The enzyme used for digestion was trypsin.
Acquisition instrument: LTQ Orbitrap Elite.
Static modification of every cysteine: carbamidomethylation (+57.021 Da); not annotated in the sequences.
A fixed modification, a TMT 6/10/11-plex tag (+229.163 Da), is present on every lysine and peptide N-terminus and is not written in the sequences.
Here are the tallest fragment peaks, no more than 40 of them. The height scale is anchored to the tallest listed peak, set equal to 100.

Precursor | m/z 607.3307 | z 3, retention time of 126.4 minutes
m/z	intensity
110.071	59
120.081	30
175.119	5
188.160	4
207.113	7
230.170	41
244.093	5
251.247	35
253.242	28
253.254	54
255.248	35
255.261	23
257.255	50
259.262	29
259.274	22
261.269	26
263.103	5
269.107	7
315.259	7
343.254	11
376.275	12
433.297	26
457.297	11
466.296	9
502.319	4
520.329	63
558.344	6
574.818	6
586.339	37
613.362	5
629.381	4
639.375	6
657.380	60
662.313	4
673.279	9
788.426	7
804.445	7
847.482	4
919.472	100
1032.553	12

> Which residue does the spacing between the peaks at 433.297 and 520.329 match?
The observed gap, 87.032, agrees with the residue mass of serine (S), 87.032.

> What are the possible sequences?
INEAFDLMHSGK
Confidence: 99%

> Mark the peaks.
{"919.472": "b6", "520.329": "y3", "657.380": "b4", "110.071": "imm(H)", "230.170": "tag ion", "586.339": "b3", "120.081": "imm(F)", "433.297": "y2", "376.275": "y1", "1032.553": "b7", "343.254": "b1", "457.297": "b2", "804.445": "b5", "315.259": "a1", "788.426": "y5", "269.107": "internal MH", "639.375": "y4-H2O", "558.344": "a3", "244.093": "internal NE", "263.103": "internal FD", "502.319": "y3-H2O", "629.381": "a4"}

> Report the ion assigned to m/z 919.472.
Ion b6 is the peak at m/z 919.472: the first 6 residues (INEAFD), charge 1+.

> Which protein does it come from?
S-(hydroxymethyl)glutathione dehydrogenase (MGAL_10B056466, A0A8B6GYI0), residues 364 to 375; it is shared, with other genes numbering 1.